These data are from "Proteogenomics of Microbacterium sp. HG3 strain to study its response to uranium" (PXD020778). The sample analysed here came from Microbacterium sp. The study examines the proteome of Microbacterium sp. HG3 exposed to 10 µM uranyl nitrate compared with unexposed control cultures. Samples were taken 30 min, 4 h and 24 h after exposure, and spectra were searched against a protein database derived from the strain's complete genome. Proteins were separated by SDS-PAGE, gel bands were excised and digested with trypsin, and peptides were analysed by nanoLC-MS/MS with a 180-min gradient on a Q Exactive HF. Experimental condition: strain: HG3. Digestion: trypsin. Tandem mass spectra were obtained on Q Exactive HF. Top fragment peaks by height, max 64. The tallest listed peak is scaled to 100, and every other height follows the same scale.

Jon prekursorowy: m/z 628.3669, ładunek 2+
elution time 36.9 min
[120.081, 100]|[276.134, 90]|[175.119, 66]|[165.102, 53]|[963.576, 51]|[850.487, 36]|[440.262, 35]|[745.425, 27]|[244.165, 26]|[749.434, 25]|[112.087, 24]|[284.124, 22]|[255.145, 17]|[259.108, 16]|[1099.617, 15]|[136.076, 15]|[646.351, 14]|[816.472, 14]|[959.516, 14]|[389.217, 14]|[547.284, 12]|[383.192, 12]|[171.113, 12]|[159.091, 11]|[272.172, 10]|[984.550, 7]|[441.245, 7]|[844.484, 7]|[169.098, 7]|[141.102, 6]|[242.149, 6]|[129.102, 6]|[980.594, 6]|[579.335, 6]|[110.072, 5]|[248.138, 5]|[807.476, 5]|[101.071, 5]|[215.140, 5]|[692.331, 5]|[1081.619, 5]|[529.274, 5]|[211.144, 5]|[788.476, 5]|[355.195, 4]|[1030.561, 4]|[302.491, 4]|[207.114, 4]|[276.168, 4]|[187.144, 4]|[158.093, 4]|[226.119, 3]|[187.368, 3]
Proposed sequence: FQLTGIRPAPR (prob. 99%)
Mods: none
Bonds covered: 6 of 10
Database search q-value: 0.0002
Protein match: Chaperone protein DnaK (dnaK_1, A0A4Y4B509)
Interpreted peaks: y1 (175.119), y2 (272.172), y4 (440.262), y9 (980.594), b2 (276.134), b3 (389.217), b5 (547.284), b7 (816.472), b9 (984.550), b10 (1081.619), y1-NH3 (158.093), y2-NH3 (255.145), y5-NH3 (579.335), y7-NH3 (749.434), y8-NH3 (850.487), y9-NH3 (963.576), b2-NH3 (259.108), b5-H2O (529.274), a2 (248.138), a7 (788.476), internal PA-CO (141.102), internal PA (169.098), internal GI (171.113), internal LT-CO (187.144), internal LT (215.140), internal QL (242.149), imm(Q) (101.071), imm(R-NH3) (112.087), imm(F) (120.081)